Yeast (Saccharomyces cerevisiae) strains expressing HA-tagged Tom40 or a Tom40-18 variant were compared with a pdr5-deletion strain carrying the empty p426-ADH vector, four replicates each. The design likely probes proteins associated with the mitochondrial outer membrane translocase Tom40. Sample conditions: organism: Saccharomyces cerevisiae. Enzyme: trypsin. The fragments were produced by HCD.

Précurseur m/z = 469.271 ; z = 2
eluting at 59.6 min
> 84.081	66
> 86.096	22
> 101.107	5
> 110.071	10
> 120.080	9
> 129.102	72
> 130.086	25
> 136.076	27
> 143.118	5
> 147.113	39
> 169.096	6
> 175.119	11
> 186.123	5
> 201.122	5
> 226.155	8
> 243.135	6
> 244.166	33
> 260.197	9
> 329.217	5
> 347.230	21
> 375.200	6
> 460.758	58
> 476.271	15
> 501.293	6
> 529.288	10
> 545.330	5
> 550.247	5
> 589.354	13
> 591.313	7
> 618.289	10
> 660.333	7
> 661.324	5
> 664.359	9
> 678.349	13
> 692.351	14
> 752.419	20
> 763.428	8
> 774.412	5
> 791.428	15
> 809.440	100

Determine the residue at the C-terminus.
Lysine (K).

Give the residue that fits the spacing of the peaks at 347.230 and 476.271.
The observed gap, 129.041, agrees with the residue mass of glutamate (E), 129.043.

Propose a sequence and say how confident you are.
  KGYIESLK (confident)

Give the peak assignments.
84.081 (Imm-K-17), 86.096 (Imm-L/I), 101.107 (a1), 129.102 (y1-18), 130.086 (y1-17), 136.076 (Imm-Y), 147.113 (y1), 169.096 (b2-17), 186.123 (b2), 201.122 (SL internal), 243.135 (IE internal), 260.197 (y2), 329.217 (y3-18), 347.230 (y3), 460.758 (p-17^2+), 476.271 (y4), 589.354 (y5), 591.313 (b5), 660.333 (b6-18), 661.324 (b6-17), 678.349 (b6), 752.419 (y6), 791.428 (b7), 809.440 (y7)

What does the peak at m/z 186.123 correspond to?
The ion at m/z 186.123 is b2, corresponding to the first 2 residues (KG), charge 1+.

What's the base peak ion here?
At m/z 809.440 the ion is y7, which denotes the last 7 residues (GYIESLK), charge 1+.

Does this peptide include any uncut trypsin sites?
Missed cleavages: 1; C-terminal to K1.